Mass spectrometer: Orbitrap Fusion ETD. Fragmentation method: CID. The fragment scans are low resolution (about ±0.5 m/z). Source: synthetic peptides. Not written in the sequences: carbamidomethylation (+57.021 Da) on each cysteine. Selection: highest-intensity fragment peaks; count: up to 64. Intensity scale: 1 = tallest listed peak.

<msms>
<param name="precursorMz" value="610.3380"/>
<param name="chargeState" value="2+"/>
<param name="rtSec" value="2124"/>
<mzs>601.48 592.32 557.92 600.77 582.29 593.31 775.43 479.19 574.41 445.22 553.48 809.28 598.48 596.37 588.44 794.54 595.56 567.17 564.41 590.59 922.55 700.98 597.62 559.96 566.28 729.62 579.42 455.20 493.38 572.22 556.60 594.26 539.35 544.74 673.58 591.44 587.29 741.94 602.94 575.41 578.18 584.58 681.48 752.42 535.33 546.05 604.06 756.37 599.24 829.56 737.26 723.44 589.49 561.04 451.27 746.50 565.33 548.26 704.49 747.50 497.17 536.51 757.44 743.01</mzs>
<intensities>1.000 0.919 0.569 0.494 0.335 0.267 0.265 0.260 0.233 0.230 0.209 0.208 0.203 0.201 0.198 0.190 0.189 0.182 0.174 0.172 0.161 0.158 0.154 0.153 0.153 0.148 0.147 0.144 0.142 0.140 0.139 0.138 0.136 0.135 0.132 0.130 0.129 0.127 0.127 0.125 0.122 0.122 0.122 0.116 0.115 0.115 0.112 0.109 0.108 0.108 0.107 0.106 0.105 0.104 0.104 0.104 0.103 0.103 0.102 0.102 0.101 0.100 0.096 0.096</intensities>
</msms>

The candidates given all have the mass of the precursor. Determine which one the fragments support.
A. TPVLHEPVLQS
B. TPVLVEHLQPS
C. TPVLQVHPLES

Option C, TPVLQVHPLES. Matched b and y ions per candidate: 6 for A, 5 for B and 10 for C.

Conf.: confident
What each peak is: 601.48 -> precursor-H2O++, 557.92 -> b10++, 582.29 -> y5+, 775.43 -> b7+, 445.22 -> y4+, 922.55 -> y8+, 539.35 -> b5+